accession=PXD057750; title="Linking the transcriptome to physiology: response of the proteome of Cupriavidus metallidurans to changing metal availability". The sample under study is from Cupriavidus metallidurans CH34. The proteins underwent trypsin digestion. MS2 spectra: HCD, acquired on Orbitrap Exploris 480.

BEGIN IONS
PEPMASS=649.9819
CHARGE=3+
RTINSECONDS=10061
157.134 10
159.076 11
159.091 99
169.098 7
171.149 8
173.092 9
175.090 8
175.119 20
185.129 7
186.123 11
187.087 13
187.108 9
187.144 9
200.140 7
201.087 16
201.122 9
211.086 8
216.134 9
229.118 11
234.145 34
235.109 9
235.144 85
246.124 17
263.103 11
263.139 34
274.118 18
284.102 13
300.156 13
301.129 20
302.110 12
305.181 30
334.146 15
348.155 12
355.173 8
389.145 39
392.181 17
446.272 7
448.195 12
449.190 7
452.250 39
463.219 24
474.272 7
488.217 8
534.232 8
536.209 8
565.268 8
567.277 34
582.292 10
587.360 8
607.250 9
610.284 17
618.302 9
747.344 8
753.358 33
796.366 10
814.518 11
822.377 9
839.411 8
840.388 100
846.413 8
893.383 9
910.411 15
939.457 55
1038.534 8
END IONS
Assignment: YVEAFWNVVSWDFASK
Certainty: 0.99
Alternatives: none close
Monoisotopic mass: 1946.9203 Da; Precursor mass error: +1.8 ppm; From protein: Superoxide dismutase (sodB, Q1LR01); Residues: 174-189; Species: Cupriavidus metallidurans; Order not shown by the fragments: Y1-V2, S15-K16
Explained peaks:
159.08	int(AS)
159.09	imm W
169.10	int(VS-H2O)
173.09	int(EA-CO)
187.11	int(VS)
201.09	int(EA)
201.12	int(VE-CO)
216.13	y2-H2O
229.12	int(VE)
234.15	y2
235.11	int(DF-CO)
235.14	a2
246.12	int(SW-CO)
263.10	int(DF)
263.14	b2
274.12	int(SW)
300.16	int(VEA)
301.13	int(WN)
305.18	y3
348.16	int(EAF)
389.15	int(SWD)
392.18	b3
448.20	int(FWN)
452.25	y4
463.22	b4
488.22	int(VSWD)
534.23	int(EAFW)
567.28	y5
582.29	a5
610.28	b5
753.36	y6
796.37	b6
822.38	y7-H2O
840.39	y7
893.38	b7-NH3
910.41	b7
939.46	y8
1038.53	y9